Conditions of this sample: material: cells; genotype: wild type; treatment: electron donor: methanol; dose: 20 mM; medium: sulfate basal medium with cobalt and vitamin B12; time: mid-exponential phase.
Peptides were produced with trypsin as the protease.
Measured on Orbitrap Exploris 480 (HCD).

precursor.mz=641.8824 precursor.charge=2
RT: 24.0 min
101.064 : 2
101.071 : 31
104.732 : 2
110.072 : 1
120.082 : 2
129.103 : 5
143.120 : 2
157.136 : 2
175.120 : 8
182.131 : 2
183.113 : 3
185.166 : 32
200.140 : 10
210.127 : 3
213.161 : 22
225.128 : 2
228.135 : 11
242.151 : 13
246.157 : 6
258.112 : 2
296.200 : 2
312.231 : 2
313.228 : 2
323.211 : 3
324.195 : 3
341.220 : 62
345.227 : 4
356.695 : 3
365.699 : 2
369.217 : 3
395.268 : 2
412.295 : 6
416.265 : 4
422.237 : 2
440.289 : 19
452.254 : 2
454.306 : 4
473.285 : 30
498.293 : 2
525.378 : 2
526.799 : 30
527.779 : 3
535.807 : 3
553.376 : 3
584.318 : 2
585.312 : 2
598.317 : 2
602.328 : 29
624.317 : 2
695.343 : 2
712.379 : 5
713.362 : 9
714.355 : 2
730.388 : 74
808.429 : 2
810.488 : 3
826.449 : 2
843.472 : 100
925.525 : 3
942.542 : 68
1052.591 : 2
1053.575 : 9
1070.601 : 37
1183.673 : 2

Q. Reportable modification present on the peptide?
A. No modifications to list.

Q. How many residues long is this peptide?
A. The peptide is 12 residues long.

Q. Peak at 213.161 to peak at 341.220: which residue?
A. Observed difference: 128.059. Matching residue: glutamine (Q). Residue mass: 128.059.

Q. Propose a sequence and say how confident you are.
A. VLQVIQEGAVAR
Certainty: confident, 99%

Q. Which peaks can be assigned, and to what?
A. y8 = 843.472 | y7 = 730.388 | y9 = 942.542 | b3 = 341.220 | y10 = 1070.601 | a2 = 185.166 | imm. Q = 101.071 | y10-H2O 2+ = 526.799 | y5 = 473.285 | y6 = 602.328 | b2 = 213.161 | b4 = 440.289 | int. LQ = 242.151 | int. QV = 228.135 | int. QV-CO = 200.140 | y10-NH3 = 1053.575 | y7-NH3 = 713.362 | y1 = 175.120 | y2 = 246.157 | a4 = 412.295 | y7-H2O = 712.379 | int. LQVI = 454.306 | y3 = 345.227 | y4 = 416.265 | b3-NH3 = 324.195 | b5 = 553.376 | y10 2+ = 535.807 | y7-H2O 2+ = 356.695 | b3-H2O = 323.211 | a3 = 313.228 | y7 2+ = 365.699 | y10-H2O = 1052.591 | y6-H2O = 584.318 | a5 = 525.378 | int. QE = 258.112 | y8-NH3 = 826.449 | y8 2+ = 422.237

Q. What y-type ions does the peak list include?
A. y1, y2, y3, y4, y5, y6, y7, y8, y9 and y10.

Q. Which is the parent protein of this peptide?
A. Fis family transcriptional regulator (C3Y92_12350, A0A4P6HPF9, Solidesulfovibrio carbinolicus), residues 328 to 339.

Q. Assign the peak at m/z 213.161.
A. At m/z 213.161: b2, corresponding to the first 2 residues (VL), charge 1+.

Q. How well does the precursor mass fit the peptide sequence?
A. The theoretical value, m/z 641.8775, yields a relative error of +7.6 ppm.